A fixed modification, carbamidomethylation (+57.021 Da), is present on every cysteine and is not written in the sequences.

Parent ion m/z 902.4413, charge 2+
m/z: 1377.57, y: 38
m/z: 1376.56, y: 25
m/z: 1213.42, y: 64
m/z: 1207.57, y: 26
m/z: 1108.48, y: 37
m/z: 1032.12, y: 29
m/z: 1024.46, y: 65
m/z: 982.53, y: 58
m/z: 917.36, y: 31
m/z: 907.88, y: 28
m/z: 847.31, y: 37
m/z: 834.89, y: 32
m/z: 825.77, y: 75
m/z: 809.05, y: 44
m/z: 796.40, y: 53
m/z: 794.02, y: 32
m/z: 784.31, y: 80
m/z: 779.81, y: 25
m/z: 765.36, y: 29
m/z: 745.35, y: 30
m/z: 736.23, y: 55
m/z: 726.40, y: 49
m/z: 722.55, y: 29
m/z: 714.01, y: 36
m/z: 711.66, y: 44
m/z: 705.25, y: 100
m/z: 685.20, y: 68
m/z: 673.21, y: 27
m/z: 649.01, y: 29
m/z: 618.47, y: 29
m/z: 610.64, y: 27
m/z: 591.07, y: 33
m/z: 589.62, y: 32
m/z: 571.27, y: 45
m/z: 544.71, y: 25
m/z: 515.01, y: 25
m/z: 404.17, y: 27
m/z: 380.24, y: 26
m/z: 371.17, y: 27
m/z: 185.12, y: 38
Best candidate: VLSQYSDNLVNSSYSK
Reliability: strong
Could also be: -
Theoretical neutral mass: 1802.8687 Da
Intensity explained: 29%
Backbone bonds with an ion: 6 of 15
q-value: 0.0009
Protein: ATP-dependent Clp protease proteolytic subunit (clpP, Q118P5)
Protein positions: 3-18
Precursor neutral mass: 1802.868 Da
Peptide ends: one end was not made by the enzyme
Order not fixed by the main ion series: V1-L2, S3-Q4, S6-L9, S12-K16
Fragment ions:
m/z 571.27: y5
m/z 685.20: y6
m/z 784.31: y7
m/z 1213.42: y11
m/z 1376.56: y12
m/z 796.40: y14²⁺
m/z 591.07: b5
m/z 380.24: y3-NH3
m/z 185.12: a2
m/z 765.36: a7

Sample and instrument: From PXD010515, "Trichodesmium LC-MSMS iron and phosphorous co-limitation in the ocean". The sample was sourced from Trichodesmium erythraeum IMS101. Recorded for this sample: strain: IMS101. Cleaved with trypsin. Instrument | Orbitrap Fusion. MS2 resolution: low (0.5 m/z tolerance).